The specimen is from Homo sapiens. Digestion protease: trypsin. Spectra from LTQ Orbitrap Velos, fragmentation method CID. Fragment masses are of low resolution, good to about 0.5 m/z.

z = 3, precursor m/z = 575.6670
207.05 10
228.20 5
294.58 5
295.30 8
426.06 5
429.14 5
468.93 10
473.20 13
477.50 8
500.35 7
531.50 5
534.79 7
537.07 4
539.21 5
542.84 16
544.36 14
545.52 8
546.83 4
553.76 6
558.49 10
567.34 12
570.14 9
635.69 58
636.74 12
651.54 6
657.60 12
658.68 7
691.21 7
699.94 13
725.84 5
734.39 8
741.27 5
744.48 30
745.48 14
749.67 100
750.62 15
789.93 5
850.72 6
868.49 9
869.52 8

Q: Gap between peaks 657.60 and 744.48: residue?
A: The difference is 86.88, which corresponds to serine (S), residue mass 87.03.

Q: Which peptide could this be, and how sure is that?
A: VKVEPLDSLSLFHLK
P(correct): 0.99

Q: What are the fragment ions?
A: y4 544.36, y5 657.60, y6 744.48, y8^2 473.20, y11^2 635.69, y12^2 699.94, y13^2 749.67, y14^3 542.84, b2 228.20, b8 868.49, b10^2 534.79, b14^2 789.93, y5 M+1 658.68, y6 M+1 745.48

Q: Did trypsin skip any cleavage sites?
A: 1 missed, following K2.

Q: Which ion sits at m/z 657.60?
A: Assignment for m/z 657.60: y5, i.e. the last 5 residues (LFHLK), charge 1+.

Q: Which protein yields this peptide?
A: Methylcytosine dioxygenase TET1 (TET1, Q8NFU7), residues 1255 to 1269.